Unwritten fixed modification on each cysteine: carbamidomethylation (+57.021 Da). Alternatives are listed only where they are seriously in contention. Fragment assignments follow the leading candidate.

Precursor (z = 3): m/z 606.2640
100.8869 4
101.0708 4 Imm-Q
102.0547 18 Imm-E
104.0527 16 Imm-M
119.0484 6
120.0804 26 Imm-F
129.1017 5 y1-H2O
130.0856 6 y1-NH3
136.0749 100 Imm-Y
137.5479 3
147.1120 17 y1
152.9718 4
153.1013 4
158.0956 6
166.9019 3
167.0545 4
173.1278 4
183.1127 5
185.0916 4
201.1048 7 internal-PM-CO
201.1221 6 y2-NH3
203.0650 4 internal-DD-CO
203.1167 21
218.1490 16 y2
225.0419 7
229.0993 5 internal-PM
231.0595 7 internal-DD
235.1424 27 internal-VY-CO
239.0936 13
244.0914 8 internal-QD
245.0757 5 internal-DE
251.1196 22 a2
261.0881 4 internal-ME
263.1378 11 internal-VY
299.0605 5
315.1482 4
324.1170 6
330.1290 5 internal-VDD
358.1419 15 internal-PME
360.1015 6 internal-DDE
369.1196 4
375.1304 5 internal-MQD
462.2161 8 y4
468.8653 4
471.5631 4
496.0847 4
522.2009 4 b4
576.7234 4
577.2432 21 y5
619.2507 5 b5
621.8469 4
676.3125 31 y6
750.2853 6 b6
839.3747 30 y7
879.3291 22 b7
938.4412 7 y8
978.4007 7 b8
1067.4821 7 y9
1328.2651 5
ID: FMQDPMEVYVDDEAK (confident)
PTMs: none; Calculated mass: 1815.7695 Da; Precursor error: +0.3 ppm; Intensity explained: 79%; Bond coverage: 10 of 14; Residues whose order the peaks leave open: F1-D4, D12-E13

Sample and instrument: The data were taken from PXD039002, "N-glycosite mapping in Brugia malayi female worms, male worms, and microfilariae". Species sampled: Brugia malayi. Sample details: material: whole worms; time: adult female; treatment: PNGase F deglycosylation in 18O water; extract: total tryptic peptides (no enrichment). For digestion, trypsin was used. The instrument was Q Exactive, and the fragmentation method was HCD.